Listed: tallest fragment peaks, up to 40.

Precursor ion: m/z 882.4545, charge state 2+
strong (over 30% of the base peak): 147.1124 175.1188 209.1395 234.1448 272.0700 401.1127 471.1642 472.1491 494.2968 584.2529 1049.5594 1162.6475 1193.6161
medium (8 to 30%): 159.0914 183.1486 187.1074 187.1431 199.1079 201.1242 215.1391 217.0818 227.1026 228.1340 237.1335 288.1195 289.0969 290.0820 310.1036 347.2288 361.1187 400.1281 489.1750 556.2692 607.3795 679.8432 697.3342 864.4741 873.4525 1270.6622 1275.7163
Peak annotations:
147.11	y1
201.12	LS internal
234.14	y2
272.07	b2-NH3
289.10	b2
290.08	C(cam)E internal
347.23	y3
361.12	C(cam)EA internal
400.13	b3-H2O
401.11	b3-NH3
471.16	b4-H2O
472.15	b4-NH3
489.18	b4
494.30	y4
584.25	b5-H2O
607.38	y5
697.33	b6-H2O
864.47	y7
873.45	prec-H2O^2
1049.56	y9
1162.65	y10
1275.72	y11
Proposed sequence: QC(cam)EAILGQQELFLSK
Confidence in the match: 0.99
Elemental formula: C77H126N20O25S; Calculated mass: 1762.8924 Da; Intensity explained: 65%; Cleavages seen: 10 of 14; Observed mass: 1762.894 Da; Residues whose order the peaks leave open: Q1-C2, E3-A4, G7-Q8, Q9-E10

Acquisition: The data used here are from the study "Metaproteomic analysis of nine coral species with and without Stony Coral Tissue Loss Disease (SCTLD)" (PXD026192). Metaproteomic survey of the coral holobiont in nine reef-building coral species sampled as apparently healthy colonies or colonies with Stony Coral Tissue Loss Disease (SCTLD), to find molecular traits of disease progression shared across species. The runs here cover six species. Sample details: organism: Meandrina meandrites; material: coral nubbin (tissue with skeleton). Proteolysis was carried out with trypsin. Recorded on Orbitrap Fusion Lumos.